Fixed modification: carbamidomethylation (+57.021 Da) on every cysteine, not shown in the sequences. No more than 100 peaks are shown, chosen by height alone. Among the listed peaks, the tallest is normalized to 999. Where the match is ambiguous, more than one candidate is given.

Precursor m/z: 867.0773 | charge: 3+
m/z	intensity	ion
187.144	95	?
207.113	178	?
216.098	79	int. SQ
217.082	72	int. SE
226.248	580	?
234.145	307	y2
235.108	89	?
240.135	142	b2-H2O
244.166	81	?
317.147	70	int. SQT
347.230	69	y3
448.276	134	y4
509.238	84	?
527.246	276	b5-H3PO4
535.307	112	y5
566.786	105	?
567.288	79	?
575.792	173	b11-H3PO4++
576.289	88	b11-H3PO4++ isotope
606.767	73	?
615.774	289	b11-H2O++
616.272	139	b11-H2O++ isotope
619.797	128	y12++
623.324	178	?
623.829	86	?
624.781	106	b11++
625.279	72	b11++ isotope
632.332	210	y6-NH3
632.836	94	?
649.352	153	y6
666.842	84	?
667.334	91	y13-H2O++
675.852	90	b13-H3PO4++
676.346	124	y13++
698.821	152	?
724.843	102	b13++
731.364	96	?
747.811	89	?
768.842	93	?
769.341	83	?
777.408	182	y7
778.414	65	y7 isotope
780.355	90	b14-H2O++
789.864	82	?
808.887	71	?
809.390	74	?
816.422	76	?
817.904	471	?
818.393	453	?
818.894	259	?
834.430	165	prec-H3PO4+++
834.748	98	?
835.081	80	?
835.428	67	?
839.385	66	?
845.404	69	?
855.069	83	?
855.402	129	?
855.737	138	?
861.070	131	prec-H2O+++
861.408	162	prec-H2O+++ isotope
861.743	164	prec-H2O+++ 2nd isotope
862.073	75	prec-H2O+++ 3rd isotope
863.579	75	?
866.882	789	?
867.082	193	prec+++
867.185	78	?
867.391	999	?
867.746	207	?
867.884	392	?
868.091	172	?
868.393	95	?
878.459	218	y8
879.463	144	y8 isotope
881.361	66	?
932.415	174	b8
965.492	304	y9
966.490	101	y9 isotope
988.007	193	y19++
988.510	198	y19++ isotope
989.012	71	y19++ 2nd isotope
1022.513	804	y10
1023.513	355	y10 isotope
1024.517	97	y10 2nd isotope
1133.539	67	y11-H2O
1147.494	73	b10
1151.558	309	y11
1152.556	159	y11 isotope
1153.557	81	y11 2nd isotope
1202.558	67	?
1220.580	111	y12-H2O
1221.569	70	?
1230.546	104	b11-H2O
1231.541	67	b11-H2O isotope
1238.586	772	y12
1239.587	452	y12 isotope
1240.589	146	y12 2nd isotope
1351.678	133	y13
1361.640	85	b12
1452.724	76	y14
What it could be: {"EKEAS[Phospho]PPISQTLSEGSTQNSTLSK": 0.99}
PTMs: phosphorylation on S5
Molecular formula: C104H176N29O46P
Theoretical neutral mass: 2598.2062 Da
Precursor mass error: +1.5 ppm
Measured neutral mass: 2598.210 Da

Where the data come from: The sample comes from Arabidopsis thaliana. The sample: strain: Col-0; genotype: wild type; material: root; treatment: abscisic acid (ABA); dose: 50 µM; time: 0 min; extract: phosphopeptide enrichment (HAMMOC). Proteolysis: trypsin. Fragmentation by HCD; spectra measured on Q Exactive.